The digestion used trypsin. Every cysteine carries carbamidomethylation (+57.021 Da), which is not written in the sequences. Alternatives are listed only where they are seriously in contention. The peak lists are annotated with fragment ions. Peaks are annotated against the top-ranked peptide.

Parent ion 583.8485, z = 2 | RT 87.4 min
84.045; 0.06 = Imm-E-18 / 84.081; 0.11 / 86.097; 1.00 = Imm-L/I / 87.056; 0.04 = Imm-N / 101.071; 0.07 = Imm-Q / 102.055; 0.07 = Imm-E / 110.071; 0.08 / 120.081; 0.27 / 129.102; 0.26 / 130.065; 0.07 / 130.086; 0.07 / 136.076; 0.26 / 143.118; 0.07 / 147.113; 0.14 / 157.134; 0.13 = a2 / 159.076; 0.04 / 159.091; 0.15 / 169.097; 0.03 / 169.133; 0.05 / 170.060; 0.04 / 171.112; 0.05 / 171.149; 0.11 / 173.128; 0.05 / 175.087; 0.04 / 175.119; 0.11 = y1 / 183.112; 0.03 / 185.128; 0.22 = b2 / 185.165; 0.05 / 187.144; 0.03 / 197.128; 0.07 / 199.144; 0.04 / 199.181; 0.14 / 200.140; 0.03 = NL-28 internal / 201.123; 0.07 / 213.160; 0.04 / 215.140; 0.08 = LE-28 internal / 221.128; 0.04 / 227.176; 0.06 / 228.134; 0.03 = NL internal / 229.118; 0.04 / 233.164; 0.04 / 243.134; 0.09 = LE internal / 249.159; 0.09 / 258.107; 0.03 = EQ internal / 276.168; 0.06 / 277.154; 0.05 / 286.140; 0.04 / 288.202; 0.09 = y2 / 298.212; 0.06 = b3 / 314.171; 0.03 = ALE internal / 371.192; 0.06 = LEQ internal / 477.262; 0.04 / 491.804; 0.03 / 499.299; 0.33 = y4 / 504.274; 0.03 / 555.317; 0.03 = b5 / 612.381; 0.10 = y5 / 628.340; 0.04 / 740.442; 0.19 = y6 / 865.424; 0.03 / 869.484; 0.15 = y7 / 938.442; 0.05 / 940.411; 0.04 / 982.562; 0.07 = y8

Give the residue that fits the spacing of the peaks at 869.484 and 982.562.
Here the gap is 113.078, a match for leucine or isoleucine (L/I) with its residue mass of 113.084.

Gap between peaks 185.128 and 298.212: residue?
gap=113.084; residue=leucine or isoleucine (L/I); residue mass=113.084

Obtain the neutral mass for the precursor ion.
Applying (m/z − 1.00728) × 2 yields 1165.682 Da.

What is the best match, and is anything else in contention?
LALEQIPNLR
Estimated probability: 99%
Next best: none found

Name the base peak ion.
Peak m/z 86.097 -> Imm-L/I: the immonium ion of leucine or isoleucine.

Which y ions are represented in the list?
y1, y2, y4, y5, y6, y7 and y8.

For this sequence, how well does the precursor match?
Expected m/z 583.8482; deviation +0.5 ppm.

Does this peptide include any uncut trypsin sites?
The peptide contains none.